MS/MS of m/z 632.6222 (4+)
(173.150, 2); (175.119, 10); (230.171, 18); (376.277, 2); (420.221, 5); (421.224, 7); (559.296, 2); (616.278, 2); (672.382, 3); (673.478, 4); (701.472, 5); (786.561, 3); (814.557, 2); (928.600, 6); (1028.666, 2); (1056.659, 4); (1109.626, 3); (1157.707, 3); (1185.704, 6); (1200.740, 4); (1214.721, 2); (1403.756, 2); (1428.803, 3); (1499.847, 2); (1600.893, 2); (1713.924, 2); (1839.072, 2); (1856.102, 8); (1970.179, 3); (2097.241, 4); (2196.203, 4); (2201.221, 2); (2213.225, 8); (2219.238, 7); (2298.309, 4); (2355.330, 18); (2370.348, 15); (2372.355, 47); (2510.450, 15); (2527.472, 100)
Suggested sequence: (+229.16)-NK(+229.16)LNQEQNAK(+229.16)LQQQR - firm
Modifications: a TMT 6/10/11-plex tag on the N-terminus, a TMT 6/10/11-plex tag on K2 and a TMT 6/10/11-plex tag on K10; Elemental formula: C99[13C]12H190N31[15N]3O32; Calculated mass: 2526.4599 Da; Precursor error: -0.1 ppm; Matched intensity: 55%; Backbone bonds with an ion: 10 of 14; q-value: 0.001; Protein match: Apoptosis-stimulating of p53 protein 2 (TP53BP2, Q13625); Residues: 274-288; Taxon: Homo sapiens; Observed mass: 2526.460 Da
Peak annotations: 2527.472 is precursor | 230.171 is whole tag | 175.119 is y1 | 1856.102 is b10 | 1185.704 is b6 | 928.600 is b4 | 701.472 is b2 | 2097.241 is b12 | 673.478 is a2 | 1056.659 is b5 | 672.382 is y5 | 1157.707 is a6 | 786.561 is a3 | 1028.666 is a5 | 814.557 is b3 | 1713.924 is y12 | 1214.721 is y8 | 1839.072 is b10-NH3 | 559.296 is y4

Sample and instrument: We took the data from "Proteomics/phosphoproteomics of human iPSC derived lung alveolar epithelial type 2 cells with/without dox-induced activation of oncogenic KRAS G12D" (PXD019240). Source species: Homo sapiens. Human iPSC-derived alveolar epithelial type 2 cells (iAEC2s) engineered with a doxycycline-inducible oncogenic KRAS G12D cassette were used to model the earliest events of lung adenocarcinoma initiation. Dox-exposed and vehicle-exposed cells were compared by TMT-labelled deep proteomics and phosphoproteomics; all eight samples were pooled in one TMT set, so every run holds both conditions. Conditions of this sample: strain: iPSC line with NKX2-1 GFP and SFTPC tdTomato reporters; material: iPSC-derived alveolar epithelial type 2 cells; genotype: doxycycline-inducible KRAS G12D in AAVS1; extract: whole proteome; tmt mix: doxycycline vs vehicle. The enzyme used for digestion was trypsin. Mass spectrometer: Q Exactive HF-X. The software merged each recognised isotope cluster into one peak at charge 1.